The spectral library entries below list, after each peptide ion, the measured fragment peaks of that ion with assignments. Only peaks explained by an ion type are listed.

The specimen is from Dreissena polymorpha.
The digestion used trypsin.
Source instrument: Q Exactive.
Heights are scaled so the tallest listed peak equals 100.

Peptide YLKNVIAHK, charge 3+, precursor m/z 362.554
84.081 100 immonium K-NH3
86.097 81 immonium L/I
87.056 2 immonium N
101.108 4 immonium K
110.072 34 immonium H
129.102 73 y1-H2O
130.087 12 y1-NH3
136.076 67 immonium Y
147.113 21 y1
249.160 7 a2
266.160 9 y2-H2O
284.171 9 y2
355.207 9 y3
405.252 2 b3
519.291 5 b4
681.400 5 y6
Certainty: 95%

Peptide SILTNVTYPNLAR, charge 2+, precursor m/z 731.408
136.076 36 immonium Y
158.093 7 y1-NH3
173.128 59 a2
175.119 38 y1
185.128 8 int(LA)
186.124 7 int(NV-CO)
187.144 14 int(LT-CO)
197.128 7 int(LT-H2O)
199.180 8 int(IL-CO)
201.124 55 b2
212.102 6 int(PN)
214.119 5 int(NV)
215.139 18 int(LT)
216.097 13 int(TN)
227.175 6 int(IL)
311.171 8 int(LTN-H2O)
314.207 9 b3
329.181 8 int(LTN)
397.243 6 b4-H2O
553.308 10 y5-NH3
570.336 52 y5
628.364 3 b6
733.400 34 y6
834.447 100 y7
933.516 33 y8
1047.560 46 y9
1148.607 39 y10
1261.686 13 y11
Certainty: 99%

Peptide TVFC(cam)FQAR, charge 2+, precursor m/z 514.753
72.081 38 immonium V
74.061 7 a1
84.045 8 immonium Q-NH3
101.071 15 immonium Q
120.081 68 immonium F
133.043 5 immonium C(cam)
173.128 100 a2
175.120 24 y1
201.123 28 b2
246.155 5 y2
374.216 5 y3
521.282 21 y4
681.311 25 y5
828.380 60 y6
Certainty: 99%